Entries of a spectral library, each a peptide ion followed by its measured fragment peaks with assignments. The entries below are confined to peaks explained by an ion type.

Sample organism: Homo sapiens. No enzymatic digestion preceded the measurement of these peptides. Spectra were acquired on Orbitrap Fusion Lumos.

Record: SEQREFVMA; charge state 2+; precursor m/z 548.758
876.424 100.0 = b7; 848.429 38.7 = a7; 777.356 37.5 = b6; 749.360 17.0 = a6
221.096 15.2 = y2; 104.053 10.3 = imm. M; 1007.465 7.7 = b8; 120.081 6.0 = imm. F
880.438 5.7 = y7; 630.287 4.1 = b5; 979.470 3.3 = a8; 858.415 2.5 = b7-H2O
759.344 1.9 = b6-H2O; 217.083 1.8 = b2; 277.119 1.8 = internal EF; 189.088 1.7 = a2
501.243 1.7 = b4; 752.379 1.4 = y6
Probability: 99%

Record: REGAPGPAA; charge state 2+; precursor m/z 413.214
568.286 100.0 = b6; 540.291 6.4 = a6; 258.146 5.7 = y3; 736.377 4.3 = b8
708.382 3.6 = a8; 665.339 2.3 = b7; 169.098 2.2 = internal AP; 511.264 2.0 = b5
323.172 1.3 = internal APGP; 315.167 1.2 = y4; 141.103 1.1 = internal AP-CO
Probability: 90%
Could also be: HKGTSGPAA - 5%

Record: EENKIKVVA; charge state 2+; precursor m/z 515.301
823.471 100.0 = b7-H2O; 841.481 59.2 = b7; 922.539 58.7 = b8-H2O; 189.124 31.9 = y2
771.512 29.8 = y7; 912.555 23.6 = a8; 940.549 22.4 = b8; 596.306 21.9 = b5-H2O
724.405 15.9 = b6-H2O; 742.415 15.5 = b6; 231.099 11.5 = a2; 614.316 10.5 = b5
259.093 10.0 = b2; 529.373 8.6 = y5; 416.288 8.4 = y4; 241.083 7.1 = b2-H2O
483.221 6.6 = b4-H2O; 657.469 6.1 = y6
Probability: 99%

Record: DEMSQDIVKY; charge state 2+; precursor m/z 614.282
983.490 100.0 = y8; 852.450 95.4 = y7; 245.078 84.3 = b2; 310.177 65.5 = y2
217.083 58.3 = a2; 182.082 24.9 = y1; 136.076 24.3 = imm. Y; 637.359 18.1 = y5
706.238 18.1 = b6; 409.246 17.7 = y3; 819.323 15.8 = b7; 765.418 13.3 = y6
376.119 10.3 = b3; 331.126 9.0 = internal SQD; 462.167 8.9 = internal MSQD; 104.053 8.9 = imm. M
444.210 8.6 = internal SQDI; 101.071 7.1 = imm. Q; 522.331 6.7 = y4; 747.410 6.4 = y6-H2O
801.312 6.0 = b7-H2O; 102.055 5.6 = imm. E; 918.389 5.5 = b8
Probability: 99%

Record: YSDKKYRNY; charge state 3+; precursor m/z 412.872
1073.541 100.0 = y8; 136.076 79.8 = imm. Y; 615.290 37.2 = y4; 743.386 36.3 = y5
871.485 32.3 = y6; 1056.515 14.6 = y8-NH3; 986.508 9.6 = y7; 854.454 9.3 = y6-NH3
452.227 7.8 = y3
Probability: 99%